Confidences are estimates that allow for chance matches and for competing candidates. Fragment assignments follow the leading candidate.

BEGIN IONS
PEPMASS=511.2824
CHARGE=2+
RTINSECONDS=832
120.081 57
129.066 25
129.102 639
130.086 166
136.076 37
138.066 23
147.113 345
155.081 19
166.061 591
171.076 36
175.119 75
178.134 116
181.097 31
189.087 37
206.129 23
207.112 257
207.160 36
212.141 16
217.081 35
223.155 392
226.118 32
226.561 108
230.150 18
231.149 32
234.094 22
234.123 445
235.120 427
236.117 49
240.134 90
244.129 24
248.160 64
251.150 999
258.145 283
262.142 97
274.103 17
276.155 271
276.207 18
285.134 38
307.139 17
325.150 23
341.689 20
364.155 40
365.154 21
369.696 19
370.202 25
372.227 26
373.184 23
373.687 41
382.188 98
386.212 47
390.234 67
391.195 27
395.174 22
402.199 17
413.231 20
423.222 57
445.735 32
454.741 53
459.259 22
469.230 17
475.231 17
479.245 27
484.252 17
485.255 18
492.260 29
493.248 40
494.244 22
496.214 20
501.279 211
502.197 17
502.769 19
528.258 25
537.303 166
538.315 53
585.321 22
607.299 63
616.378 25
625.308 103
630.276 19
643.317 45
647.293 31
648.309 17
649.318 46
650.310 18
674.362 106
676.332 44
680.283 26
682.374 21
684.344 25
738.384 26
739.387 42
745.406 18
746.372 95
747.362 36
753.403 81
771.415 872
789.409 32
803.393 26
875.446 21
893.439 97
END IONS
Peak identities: 147.11 = y1 +K | 262.14 = y2 +D | 390.23 = y3 +K | 537.30 = y4 +F | 674.36 = y5 +H | 771.42 = y6 +P | 386.21 = y6(2+) | 454.74 = y7(2+) +H | 251.15 = b2 +LH | 875.45 = b7 | 129.10 = y1-18 | 130.09 = y1-17 | 244.13 = y2-18 | 372.23 = y3-18 | 753.40 = y6-18 | 445.74 = y7-18(2+) | 223.16 = a2 | 502.77 = prec-17(2+) | 382.19 = int(PHF) | 391.20 = int(FKD) | 413.23 = int(HFK) | 528.26 = int(HFKD) | 625.31 = int(PHFKD) | 120.08 = immonium F
Ranked matches:
  LHPHFKDK (confidence 99%)
Mods: none; Monoisotopic mass: 1020.5505 Da; Matched intensity: 48%; Backbone bonds with an ion: 7 of 7; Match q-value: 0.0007; Observed mass: 1020.550 Da; Residues the ladder does not order: none

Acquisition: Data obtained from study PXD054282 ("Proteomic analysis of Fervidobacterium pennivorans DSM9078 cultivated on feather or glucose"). The sample was taken from Fervidobacterium pennivorans DSM 9078. Recorded for this sample: strain: DSM 9078; genome: CP003260. Proteins were digested with trypsin. Analysis was carried out on Orbitrap Exploris 480.